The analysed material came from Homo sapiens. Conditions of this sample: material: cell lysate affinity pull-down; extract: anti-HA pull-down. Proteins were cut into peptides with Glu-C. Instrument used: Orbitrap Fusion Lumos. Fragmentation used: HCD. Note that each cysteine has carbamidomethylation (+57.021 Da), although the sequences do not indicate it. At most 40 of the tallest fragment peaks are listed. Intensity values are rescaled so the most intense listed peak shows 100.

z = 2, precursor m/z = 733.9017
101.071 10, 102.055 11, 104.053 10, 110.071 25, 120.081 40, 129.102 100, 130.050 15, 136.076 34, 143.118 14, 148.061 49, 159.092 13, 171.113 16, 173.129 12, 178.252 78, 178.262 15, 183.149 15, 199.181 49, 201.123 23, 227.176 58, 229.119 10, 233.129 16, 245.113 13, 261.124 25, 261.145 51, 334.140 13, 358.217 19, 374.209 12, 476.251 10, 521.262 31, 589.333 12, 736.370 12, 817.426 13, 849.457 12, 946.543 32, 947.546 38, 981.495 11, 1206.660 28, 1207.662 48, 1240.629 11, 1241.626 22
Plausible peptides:
1) LLMLKAFEPYLE	probable, 90%
PTMs: none; Formula: C71H111N13O18S; Calculated monoisotopic mass: 1465.7891 Da; Intensity explained: 53%; Cleavages seen: 5 of 11; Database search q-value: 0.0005; Protein's organism: Homo sapiens; Specificity: one end was not made by the enzyme
Identified fragments:
101.071 10 "?", 102.055 11 "imm E", 104.053 10 "imm M", 110.071 25 "?", 120.081 40 "imm F", 129.102 100 "?", 130.050 15 "y1-H2O", 136.076 34 "imm Y", 143.118 14 "?", 148.061 49 "y1", 159.092 13 "?", 171.113 16 "?", 173.129 12 "?", 178.252 78 "?", 178.262 15 "?", 183.149 15 "?", 199.181 49 "a2", 201.123 23 "?", 227.176 58 "b2", 229.119 10 "?", 233.129 16 "internal PY-CO", 245.113 13 "?", 261.124 25 "internal PY", 261.145 51 "y2", 334.140 13 "?", 358.217 19 "b3", 374.209 12 "internal PYL", 476.251 10 "internal KAFE", 521.262 31 "y4", 589.333 12 "?", 736.370 12 "?", 817.426 13 "?", 849.457 12 "?", 946.543 32 "b8", 947.546 38 "b8 isotope", 981.495 11 "?", 1206.660 28 "b10", 1207.662 48 "?", 1240.629 11 "y10", 1241.626 22 "?"